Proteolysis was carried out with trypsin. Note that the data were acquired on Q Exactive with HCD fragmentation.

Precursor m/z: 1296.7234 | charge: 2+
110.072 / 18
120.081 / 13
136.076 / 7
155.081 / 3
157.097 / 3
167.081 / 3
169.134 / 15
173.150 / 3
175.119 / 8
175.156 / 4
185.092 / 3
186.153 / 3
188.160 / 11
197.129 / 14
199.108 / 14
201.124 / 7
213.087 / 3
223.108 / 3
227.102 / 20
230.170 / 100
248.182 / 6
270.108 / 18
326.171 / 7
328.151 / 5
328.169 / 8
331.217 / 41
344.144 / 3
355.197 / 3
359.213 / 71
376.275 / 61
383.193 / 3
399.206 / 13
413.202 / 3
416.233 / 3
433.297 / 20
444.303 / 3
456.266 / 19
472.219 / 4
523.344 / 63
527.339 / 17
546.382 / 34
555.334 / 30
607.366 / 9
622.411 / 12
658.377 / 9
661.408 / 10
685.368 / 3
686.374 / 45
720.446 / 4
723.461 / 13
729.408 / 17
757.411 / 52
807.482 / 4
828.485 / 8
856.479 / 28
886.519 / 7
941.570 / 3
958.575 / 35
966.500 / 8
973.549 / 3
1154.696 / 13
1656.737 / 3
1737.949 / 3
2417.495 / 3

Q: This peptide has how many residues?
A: Number of residues: 21.

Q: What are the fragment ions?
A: 376.275 y1; 433.297 y2; 546.382 y3; 661.408 y4; 958.575 y7; 1154.696 y9; 359.213 b1; 456.266 b2; 555.334 b3; 686.374 b4; 757.411 b5; 856.479 b6; 331.217 a1; 527.339 a3; 658.377 a4; 828.485 a6; 155.081 internal-PG; 157.097 internal-PS-CO; 167.081 internal-PS-H2O; 169.134 internal-PV-CO; 185.092 internal-PS; 197.129 internal-PV; 199.108 internal-EP-CO; 201.124 internal-SL; 227.102 internal-EP; 270.108 internal-PGD; 326.171 internal-EPV; 328.169 internal-PVM; 383.193 internal-PGDL; 399.206 internal-PVMA; 413.202 internal-PSLD; 230.170 intact tag

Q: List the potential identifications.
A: [TMT6plex]-EPVMAVPGDLAEPVPSLDLGK[TMT6plex] [confident, 99%]